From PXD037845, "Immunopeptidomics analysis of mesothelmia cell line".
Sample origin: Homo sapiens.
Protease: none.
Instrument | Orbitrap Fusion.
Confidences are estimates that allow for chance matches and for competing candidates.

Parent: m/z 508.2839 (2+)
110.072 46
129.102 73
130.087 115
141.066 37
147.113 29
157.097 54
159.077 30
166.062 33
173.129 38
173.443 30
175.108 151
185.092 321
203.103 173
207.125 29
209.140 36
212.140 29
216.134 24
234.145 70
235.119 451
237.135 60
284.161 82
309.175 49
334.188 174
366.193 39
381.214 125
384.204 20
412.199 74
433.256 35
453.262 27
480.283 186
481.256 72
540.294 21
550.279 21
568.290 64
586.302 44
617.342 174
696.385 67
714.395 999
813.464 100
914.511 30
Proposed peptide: TTVPHVFSK (confidence 0.99)
Mods: none | Chemical formula: C47H74N12O13 | Error: +3.4 ppm | Backbone bonds with an ion: 8 of 8 | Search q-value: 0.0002 | Organism: Homo sapiens | Measured neutral mass: 1014.553 Da
Peaks accounted for:
714.395 → y6
235.119 → int(PH)
185.092 → b2-H2O
480.283 → y4
617.342 → y5
334.188 → int(VPH)
203.103 → b2
175.108 → a2
381.214 → y3
130.087 → y1-NH3
813.464 → y7
284.161 → b3-H2O
129.102 → y1-H2O
481.256 → int(PHVF)
234.145 → y2
696.385 → y6-H2O
568.290 → int(PHVFS)
237.135 → int(HV)
309.175 → y5 2+
110.072 → immonium H
209.140 → int(HV-CO)
433.256 → int(VPHV)
914.511 → y8
207.125 → int(PH-CO)
147.113 → y1
216.134 → y2-H2O
384.204 → int(HVF)